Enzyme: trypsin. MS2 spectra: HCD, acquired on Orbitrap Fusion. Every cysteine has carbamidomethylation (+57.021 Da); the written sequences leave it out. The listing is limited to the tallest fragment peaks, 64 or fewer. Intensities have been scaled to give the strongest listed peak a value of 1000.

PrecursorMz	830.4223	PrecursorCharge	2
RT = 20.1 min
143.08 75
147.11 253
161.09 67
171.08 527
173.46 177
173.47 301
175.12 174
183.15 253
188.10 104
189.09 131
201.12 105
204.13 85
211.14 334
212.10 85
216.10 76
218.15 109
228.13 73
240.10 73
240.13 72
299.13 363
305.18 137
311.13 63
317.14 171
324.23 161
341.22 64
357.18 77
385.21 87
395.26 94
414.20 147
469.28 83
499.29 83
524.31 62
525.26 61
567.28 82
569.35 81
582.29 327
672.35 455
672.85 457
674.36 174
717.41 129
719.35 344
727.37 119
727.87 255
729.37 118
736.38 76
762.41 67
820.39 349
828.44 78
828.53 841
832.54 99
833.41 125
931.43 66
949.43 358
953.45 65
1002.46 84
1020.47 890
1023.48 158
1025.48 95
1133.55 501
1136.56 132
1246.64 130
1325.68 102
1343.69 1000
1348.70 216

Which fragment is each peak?
| m/z | ion |
|---|---|
| 147.11 | y1+ +K |
| 218.15 | y2+ +A |
| 305.18 | y3+ +S |
| 525.26 | y5+ +GY |
| 582.29 | y6+ +G |
| 719.35 | y7+ +H |
| 820.39 | y8+ +T |
| 949.43 | y9+ +E |
| 1020.47 | y10+ +A |
| 1133.55 | y11+ +L |
| 567.28 | y11++ |
| 1246.64 | y12+ +L |
| 1343.69 | y13+ +P |
| 672.35 | y13++ |
| 736.38 | y14++ +Q |
| 189.09 | b2+ +ST |
| 317.14 | b3+ +Q |
| 414.20 | b4+ +P |
| 201.12 | y2-NH3+ |
| 931.43 | y9-H2O+ |
| 1002.46 | y10-H2O+ |
| 1325.68 | y13-H2O+ |
| 727.37 | y14-H2O++ |
| 727.87 | y14-NH3++ |
| 171.08 | b2-H2O+ |
| 299.13 | b3-H2O+ |
| 161.09 | a2+ |
| 183.15 | int(PL-CO) |
| 211.14 | int(PL) |
| 324.23 | int(PLL) |
| 395.26 | int(PLLA) |
| 524.31 | int(PLLAE) |
| 672.85 | y13++ iso1 |

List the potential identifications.
  STQPLLAETHGGYSAK: 99%

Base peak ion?
m/z 1343.69 represents y13+, namely the last 13 residues (PLLAETHGGYSAK), charge 1+.

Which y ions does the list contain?
y1, y2, y3, y5, y6, y7, y8, y9, y10, y11, y12, y13 and y14.